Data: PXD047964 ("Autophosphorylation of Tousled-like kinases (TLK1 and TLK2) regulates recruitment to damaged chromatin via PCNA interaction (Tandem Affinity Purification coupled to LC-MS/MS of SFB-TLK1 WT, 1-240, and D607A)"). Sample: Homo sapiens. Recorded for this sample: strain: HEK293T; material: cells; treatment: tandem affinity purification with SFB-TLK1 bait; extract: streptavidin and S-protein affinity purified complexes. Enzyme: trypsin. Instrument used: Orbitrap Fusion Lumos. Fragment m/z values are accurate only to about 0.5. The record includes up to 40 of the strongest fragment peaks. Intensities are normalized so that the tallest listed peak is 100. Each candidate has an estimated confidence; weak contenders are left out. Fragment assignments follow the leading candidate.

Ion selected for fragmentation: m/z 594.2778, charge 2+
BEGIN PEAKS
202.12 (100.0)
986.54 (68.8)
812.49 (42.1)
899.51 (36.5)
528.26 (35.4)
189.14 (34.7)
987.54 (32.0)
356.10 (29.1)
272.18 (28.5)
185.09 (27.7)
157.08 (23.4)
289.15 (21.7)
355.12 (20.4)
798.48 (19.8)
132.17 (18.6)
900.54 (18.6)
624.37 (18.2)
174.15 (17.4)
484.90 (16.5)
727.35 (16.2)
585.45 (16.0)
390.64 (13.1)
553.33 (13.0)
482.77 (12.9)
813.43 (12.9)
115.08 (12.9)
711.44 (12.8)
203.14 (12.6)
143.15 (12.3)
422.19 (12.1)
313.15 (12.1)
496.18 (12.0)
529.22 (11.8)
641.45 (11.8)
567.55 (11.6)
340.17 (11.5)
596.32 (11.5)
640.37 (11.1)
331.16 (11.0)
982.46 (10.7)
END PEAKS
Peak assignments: 202.12 b2, 986.54 y10, 812.49 y8, 899.51 y9, 528.26 y5, 189.14 y2, 987.54 y10 13C, 272.18 b3-NH3, 185.09 b2-NH3, 289.15 b3, 132.17 y1, 900.54 y9 13C, 174.15 a2, 484.90 y10-H2O++, 585.45 precursor-H2O++, 813.43 y8 13C, 115.08 y1-NH3, 641.45 y6, 982.46 b10-NH3
Best hit: SNSSGNLHMAGL [99%]
Molecular formula: C47H78N16O18S | Error: +0.8 ppm | Protein: Serine/threonine-protein kinase tousled-like 1 (TLK1, Q9UKI8) | Position in protein: 741-752 | Neutral mass: 1186.541 Da